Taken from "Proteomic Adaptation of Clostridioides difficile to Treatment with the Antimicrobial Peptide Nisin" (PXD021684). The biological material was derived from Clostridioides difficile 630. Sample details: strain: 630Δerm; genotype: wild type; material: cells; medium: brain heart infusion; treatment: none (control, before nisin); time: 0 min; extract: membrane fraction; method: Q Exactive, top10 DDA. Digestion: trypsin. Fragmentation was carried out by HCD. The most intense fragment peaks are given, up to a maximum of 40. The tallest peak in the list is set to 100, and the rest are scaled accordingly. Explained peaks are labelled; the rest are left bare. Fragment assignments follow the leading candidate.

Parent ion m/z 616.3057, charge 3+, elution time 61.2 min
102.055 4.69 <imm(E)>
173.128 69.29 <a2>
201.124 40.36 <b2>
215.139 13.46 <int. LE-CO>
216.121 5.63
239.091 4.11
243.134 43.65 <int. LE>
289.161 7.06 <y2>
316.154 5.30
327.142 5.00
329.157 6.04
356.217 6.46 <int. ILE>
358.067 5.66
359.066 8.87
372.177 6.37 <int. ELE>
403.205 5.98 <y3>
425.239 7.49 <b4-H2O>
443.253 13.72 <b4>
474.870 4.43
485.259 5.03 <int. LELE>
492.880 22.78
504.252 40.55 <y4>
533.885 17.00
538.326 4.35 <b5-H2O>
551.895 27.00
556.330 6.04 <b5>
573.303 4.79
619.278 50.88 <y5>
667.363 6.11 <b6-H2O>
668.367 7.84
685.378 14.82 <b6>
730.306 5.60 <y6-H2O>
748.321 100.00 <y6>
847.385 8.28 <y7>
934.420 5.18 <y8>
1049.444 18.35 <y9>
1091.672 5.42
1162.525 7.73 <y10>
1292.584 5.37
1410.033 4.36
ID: SILELEIDSVEDTNNR
Probability correct: 0.99
Calculated mass: 1845.8956 Da | Intensity explained: 78% | From protein: Flagellar motor rotation protein MotA (motA, Q18CZ2) | Protein positions: 130-145 | Organism: Clostridioides difficile | Precursor neutral mass: 1845.895 Da | Stretches of unproven order: S1-I2, L3-E4, N15-R16